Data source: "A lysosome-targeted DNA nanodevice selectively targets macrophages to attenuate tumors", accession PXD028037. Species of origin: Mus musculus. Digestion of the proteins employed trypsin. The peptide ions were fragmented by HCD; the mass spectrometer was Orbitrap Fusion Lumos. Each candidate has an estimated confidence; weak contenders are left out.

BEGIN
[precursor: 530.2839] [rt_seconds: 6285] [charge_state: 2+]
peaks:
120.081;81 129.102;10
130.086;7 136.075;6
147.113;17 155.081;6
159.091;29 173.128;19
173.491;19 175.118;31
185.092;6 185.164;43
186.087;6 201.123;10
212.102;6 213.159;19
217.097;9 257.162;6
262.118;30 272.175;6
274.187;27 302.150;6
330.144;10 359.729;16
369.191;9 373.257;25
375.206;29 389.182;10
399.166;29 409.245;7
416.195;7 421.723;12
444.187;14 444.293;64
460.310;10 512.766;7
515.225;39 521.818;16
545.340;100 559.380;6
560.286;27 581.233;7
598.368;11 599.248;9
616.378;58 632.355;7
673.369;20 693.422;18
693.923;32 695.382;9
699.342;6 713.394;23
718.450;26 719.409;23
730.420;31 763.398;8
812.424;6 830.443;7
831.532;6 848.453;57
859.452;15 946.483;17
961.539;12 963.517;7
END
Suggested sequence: [Gln->pyro-Glu]-QAFNATAVVR, probability 0.99
Modifications: cyclisation to pyroglutamate on the N-terminus
Elemental formula: C47H74N14O14
Calculated mass: 1058.5509 Da
Intensity explained: 47%
Backbone bonds with an ion: 7 of 9
Neutral mass: 1058.553 Da
Marked peaks:
m/z 545.34: y5+
m/z 120.08: F immonium
m/z 444.29: y4+
m/z 616.38: y6+
m/z 515.23: b5+
m/z 175.12: y1+
m/z 730.42: y7+
m/z 262.12: internal FN
m/z 274.19: y2+
m/z 373.26: y3+
m/z 713.39: y7-NH3+
m/z 444.19: b4+
m/z 598.37: y6-H2O+
m/z 330.14: b3+
m/z 599.25: b6-NH3+
m/z 416.20: a4+
m/z 155.08: a2+
m/z 257.16: y2-NH3+
m/z 186.09: internal NA
m/z 302.15: a3+